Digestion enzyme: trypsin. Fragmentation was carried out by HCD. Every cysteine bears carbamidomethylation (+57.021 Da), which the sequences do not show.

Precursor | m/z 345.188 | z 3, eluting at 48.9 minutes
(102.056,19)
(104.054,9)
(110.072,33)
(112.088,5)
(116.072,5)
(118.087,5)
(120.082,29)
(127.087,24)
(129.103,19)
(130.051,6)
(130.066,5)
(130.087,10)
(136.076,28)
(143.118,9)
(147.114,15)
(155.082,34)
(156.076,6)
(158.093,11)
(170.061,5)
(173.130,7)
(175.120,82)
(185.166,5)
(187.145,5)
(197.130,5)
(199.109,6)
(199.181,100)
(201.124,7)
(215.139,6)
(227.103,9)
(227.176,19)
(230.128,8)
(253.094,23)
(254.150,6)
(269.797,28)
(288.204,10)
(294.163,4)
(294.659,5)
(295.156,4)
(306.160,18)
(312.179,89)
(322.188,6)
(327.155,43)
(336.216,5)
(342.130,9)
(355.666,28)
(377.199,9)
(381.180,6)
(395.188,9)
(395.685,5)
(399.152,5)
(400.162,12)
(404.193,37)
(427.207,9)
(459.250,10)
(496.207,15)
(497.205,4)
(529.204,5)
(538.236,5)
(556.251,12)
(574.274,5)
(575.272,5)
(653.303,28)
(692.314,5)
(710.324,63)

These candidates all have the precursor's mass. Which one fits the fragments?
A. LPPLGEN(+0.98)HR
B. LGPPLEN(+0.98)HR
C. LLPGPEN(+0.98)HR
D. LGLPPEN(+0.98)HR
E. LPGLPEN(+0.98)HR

Answer: C

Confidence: near certain
Assignments:
a2 199.181
y2 312.179
y1 175.120
y6 710.324
y5(2+) 327.155
y7(2+) 404.193
internal-PG 155.082
H immonium 110.072
y6(2+) 355.666
y5 653.303
y7(3+) 269.797
internal-PG-CO 127.087
internal-N(+0.98)H 253.094
E immonium 102.056
b2 227.176
internal-PGPEN(+0.98) 496.207
y4 556.251
y1-NH3 158.093
y3 427.207
internal-PEN(+0.98) 342.130
y7-H2O(2+) 395.188
internal-PE 227.103
internal-PGPE 381.180
internal-PE-CO 199.109
internal-GPEN(+0.98) 399.152
y6-H2O 692.314
y4-H2O 538.236
R-NH3 immonium 112.088
y2-NH3 295.156